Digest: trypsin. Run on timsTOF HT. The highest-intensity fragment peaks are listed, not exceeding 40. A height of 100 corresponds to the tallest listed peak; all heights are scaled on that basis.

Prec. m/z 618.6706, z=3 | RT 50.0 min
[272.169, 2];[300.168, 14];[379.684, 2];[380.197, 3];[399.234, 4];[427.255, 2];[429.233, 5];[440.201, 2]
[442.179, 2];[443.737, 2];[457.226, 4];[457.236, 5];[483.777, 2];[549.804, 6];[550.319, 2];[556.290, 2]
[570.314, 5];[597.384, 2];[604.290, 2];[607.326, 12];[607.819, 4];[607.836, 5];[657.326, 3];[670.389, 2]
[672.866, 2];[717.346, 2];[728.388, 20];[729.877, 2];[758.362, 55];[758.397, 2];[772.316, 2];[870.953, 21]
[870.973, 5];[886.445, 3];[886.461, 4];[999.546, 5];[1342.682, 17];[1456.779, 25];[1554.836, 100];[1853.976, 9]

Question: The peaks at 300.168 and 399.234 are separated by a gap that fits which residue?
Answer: Gap: 99.066 | Match: valine (V) | Residue mass: 99.068

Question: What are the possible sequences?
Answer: IWVLEDVLKPGNMPSR
Estimated confidence: secure, 99%

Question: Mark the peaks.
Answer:
mz,ion
604.290,y5+
758.362,y7+
379.684,y7++
886.461,y8+
443.737,y8++
999.546,y9+
549.804,y10++
607.326,y11++
1342.682,y12+
728.388,y13++
1554.836,y14+
870.953,y15++
300.168,b2+
399.234,b3+

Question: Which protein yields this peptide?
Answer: SusC/RagA family TonB-linked outer membrane protein (D1632_03595, A0A3M7LG26), residues 359 to 374; number of other genes with the same peptide: 1.

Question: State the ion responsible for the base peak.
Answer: m/z 1554.836 is due to y14+, that is, the last 14 residues (VLEDVLKPGNMPSR), charge 1+.

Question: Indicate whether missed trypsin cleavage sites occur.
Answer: It has none.

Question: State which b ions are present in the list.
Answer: b2 and b3.